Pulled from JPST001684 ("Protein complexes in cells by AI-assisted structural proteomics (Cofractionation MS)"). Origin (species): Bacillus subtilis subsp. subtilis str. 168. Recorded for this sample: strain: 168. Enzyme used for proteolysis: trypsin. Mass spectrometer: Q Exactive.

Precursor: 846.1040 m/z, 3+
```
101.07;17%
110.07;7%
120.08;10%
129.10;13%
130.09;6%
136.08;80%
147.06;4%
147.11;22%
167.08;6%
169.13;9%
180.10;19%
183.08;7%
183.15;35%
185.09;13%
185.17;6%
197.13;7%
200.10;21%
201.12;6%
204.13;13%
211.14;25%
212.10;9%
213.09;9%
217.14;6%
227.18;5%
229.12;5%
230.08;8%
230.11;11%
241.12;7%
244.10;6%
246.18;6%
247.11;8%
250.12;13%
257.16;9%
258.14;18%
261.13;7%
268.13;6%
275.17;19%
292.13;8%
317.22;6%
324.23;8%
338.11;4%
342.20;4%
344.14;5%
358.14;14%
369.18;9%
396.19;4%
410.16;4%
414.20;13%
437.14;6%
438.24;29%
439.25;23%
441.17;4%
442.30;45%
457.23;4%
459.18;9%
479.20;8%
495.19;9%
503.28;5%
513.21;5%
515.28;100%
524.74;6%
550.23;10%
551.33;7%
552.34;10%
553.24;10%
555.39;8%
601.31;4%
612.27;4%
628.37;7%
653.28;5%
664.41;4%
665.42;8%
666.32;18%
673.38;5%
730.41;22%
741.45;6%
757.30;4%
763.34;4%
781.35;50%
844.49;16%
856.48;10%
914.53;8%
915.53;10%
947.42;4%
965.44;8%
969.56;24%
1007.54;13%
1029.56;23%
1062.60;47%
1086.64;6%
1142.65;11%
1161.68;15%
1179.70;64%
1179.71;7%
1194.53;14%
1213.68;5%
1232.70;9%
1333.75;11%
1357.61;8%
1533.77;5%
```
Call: GAHSAEIDPSTQYPIIDLLPE[+14.0157]QK
Conf.: strong
Not ruled out: none found
Elemental formula: C113H178N28O38 | Calculated mass: 2535.2857 Da | Precursor error: +1.8 ppm | Bond coverage: 12 of 22 | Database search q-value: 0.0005 | Order not shown by the fragments: G1-E6, P9-Q12, P14-I15, P20-E21
Matched peaks: 101.07 = a2; 110.07 = immonium H; 129.10 = y1-18; 130.09 = y1-17; 136.08 = immonium Y; 147.11 = y1; 257.16 = y2-18; 258.14 = y4^2; 275.17 = y2; 324.23 = internal PII; 342.20 = internal IID; 369.18 = internal PE[+14.0157]Q; 414.20 = internal PSTQ; 439.25 = internal PIID; 515.28 = y4; 524.74 = b11-18^2; 552.34 = internal PIIDL; 553.24 = b6; 628.37 = y5; 665.42 = internal PIIDLL; 666.32 = b7; 741.45 = y6; 763.34 = b8-18; 781.35 = b8; 856.48 = y7; 947.42 = b10-18; 969.56 = y8; 1161.68 = y10-18; 1179.70 = y10; 1194.53 = b12; 1357.61 = b13